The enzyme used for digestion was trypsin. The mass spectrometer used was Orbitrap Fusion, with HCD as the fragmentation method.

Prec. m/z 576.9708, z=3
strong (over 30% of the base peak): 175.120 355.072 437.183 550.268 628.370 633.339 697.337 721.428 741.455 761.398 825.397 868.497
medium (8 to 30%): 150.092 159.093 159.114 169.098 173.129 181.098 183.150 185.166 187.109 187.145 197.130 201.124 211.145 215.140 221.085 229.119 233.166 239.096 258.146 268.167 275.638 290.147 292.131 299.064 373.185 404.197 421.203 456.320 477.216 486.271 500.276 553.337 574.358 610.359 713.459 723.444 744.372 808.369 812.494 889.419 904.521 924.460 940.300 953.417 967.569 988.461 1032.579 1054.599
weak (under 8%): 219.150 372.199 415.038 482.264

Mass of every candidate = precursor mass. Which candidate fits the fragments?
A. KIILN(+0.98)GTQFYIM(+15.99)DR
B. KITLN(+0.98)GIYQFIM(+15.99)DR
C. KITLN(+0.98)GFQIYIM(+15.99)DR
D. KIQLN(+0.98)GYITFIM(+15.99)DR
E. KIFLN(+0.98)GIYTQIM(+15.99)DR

Option B.

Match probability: 95%
Identified fragments: 697.337 y5, 741.455 b7, 633.339 y5-CH4SO, 550.268 y4, 175.120 y1, 761.398 y6-CH4SO, 825.397 y6, 437.183 y3, 628.370 b6, 486.271 y4-CH4SO, 713.459 a7, 808.369 y6-NH3, 904.521 b8, 292.131 int(YQ), 744.372 y12²⁺, 924.460 y7-CH4SO, 201.124 int(LN(+0.98)-CO), 553.337 b5-H2O, 187.145 int(IT-CO), 988.461 y7, 1032.579 b9, 373.185 y3-CH4SO, 215.140 int(IT), 404.197 y6-H2O²⁺, 723.444 b7-H2O, 290.147 y2, 197.130 int(IT-H2O), 610.359 b6-H2O, 275.638 y4²⁺, 229.119 int(LN(+0.98)), 456.320 b4